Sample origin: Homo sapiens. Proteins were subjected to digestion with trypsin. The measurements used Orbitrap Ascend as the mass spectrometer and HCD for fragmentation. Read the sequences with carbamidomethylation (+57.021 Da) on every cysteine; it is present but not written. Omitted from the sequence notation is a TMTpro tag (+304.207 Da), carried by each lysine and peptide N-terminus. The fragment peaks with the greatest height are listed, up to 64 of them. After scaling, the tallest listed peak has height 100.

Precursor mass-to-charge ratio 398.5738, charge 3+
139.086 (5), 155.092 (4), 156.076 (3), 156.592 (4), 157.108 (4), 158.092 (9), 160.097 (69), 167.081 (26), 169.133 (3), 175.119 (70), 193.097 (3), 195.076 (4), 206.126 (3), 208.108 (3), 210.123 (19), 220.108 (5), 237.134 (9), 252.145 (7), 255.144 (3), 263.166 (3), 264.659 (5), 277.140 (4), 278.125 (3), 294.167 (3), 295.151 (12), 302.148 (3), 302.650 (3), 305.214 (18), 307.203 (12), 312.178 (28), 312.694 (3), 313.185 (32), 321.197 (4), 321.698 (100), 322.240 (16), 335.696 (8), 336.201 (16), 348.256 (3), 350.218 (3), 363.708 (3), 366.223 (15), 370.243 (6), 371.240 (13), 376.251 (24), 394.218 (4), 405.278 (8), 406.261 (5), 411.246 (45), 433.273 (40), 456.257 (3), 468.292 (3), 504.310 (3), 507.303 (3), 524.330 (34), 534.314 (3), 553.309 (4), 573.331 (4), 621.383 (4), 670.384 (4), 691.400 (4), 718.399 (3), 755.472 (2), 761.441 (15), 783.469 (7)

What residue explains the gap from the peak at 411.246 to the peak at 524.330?
The distance between the peaks is 113.084, which fits the residue mass of leucine or isoleucine (L/I), 113.084.

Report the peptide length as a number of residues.
8 amino acid residues.

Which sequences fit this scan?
{"QAS[Dehydrated]PLVHR": "highly likely"}

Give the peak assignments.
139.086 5 ?
155.092 4 ?
156.076 3 ?
156.592 4 y2++
157.108 4 y1-H2O
158.092 9 y1-NH3
160.097 69 ?
167.081 26 ?
169.133 3 ?
175.119 70 y1
193.097 3 ?
195.076 4 ?
206.126 3 y3++
208.108 3 ?
210.123 19 ?
220.108 5 ?
237.134 9 ?
252.145 7 ?
255.144 3 ?
263.166 3 ?
264.659 5 ?
277.140 4 ?
278.125 3 ?
294.167 3 y2-H2O
295.151 12 y2-NH3
302.148 3 ?
302.650 3 ?
305.214 18 tag ion
307.203 12 ?
312.178 28 y2
312.694 3 ?
313.185 32 ?
321.197 4 ?
321.698 100 ?
322.240 16 ?
335.696 8 ?
336.201 16 ?
348.256 3 ?
350.218 3 internal-LVH
363.708 3 ?
366.223 15 ?
370.243 6 ?
371.240 13 ?
376.251 24 ?
394.218 4 y3-NH3
405.278 8 a1
406.261 5 ?
411.246 45 y3
433.273 40 b1
456.257 3 ?
468.292 3 ?
504.310 3 b2
507.303 3 y4-NH3
524.330 34 y4
534.314 3 ?
553.309 4 ?
573.331 4 b3
621.383 4 y5
670.384 4 b4
691.400 4 ?
718.399 3 ?
755.472 2 a5
761.441 15 y7
783.469 7 b5

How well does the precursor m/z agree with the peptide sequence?
A theoretical m/z of 398.5740 puts the error at -0.5 ppm.

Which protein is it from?
Small conductance calcium-activated potassium channel protein 3 (KCNN3, Q9UGI6), residues 157 to 164.

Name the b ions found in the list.
b1, b2, b3, b4 and b5.

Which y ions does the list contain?
y1, y2, y3, y4, y5 and y7.